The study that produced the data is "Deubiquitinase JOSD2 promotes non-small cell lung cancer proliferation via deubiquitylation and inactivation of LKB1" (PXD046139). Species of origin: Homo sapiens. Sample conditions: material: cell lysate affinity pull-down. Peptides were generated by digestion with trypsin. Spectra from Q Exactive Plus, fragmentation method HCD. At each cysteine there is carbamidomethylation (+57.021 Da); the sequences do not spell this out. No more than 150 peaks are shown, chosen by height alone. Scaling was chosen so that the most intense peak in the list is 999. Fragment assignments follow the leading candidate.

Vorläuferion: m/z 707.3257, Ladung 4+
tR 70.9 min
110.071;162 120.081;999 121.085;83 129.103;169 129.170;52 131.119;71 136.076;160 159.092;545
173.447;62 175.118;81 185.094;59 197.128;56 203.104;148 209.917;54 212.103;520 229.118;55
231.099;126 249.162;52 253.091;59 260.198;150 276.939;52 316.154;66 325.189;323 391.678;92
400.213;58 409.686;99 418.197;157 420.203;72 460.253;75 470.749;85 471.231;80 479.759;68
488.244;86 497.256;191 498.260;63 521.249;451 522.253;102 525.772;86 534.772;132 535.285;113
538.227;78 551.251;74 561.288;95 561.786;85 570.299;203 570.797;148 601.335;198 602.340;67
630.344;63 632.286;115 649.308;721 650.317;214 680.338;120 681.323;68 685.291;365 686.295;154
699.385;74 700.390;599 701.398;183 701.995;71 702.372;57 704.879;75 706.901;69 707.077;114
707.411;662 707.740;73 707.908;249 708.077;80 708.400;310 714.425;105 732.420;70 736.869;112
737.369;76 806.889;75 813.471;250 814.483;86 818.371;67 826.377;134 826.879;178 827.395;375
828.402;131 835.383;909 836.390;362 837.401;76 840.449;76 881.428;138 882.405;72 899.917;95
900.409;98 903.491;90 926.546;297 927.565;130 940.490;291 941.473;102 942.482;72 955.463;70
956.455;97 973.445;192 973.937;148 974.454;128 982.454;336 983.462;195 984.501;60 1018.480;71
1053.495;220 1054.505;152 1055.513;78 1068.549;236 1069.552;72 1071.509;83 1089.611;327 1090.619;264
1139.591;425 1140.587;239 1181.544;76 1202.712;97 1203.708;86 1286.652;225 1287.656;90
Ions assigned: 175.118 [y1]; 497.256 [y4]; 826.377 [y13(2+)]; 551.251 [y13(3+)]; 899.917 [y14(2+)]; 973.445 [y15(2+)]; 649.308 [y15(3+)]; 1071.509 [y17(2+)]; 253.091 [b2]; 212.103 [b4(2+)]; 538.227 [b5]; 685.291 [b6]; 391.678 [b7(2+)]; 881.428 [b8]; 681.323 [b12-H2O(2+)]; 110.071 [imm. H]; 120.081 [imm. F]; 136.076 [imm. Y]; 159.092 [imm. W]; 121.085 [imm. F+i]; 498.260 [y4+i]; 686.295 [b6+i]; 826.879 [y13(2+)+i]
Peptide call: HDLGDFPVFFFGSHDYYWVHQGR
How sure: 90%
Also possible: none
Modified residues: none
Chemical formula: C136H172N34O34
Precursor mass error: -1.4 ppm
Share of listed intensity explained: 26%
Bonds covered: 10 of 22
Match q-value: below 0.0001
From protein: Histone-lysine N-methyltransferase NSD3 (NSD3, Q9BZ95)
Measured neutral mass: 2825.274 Da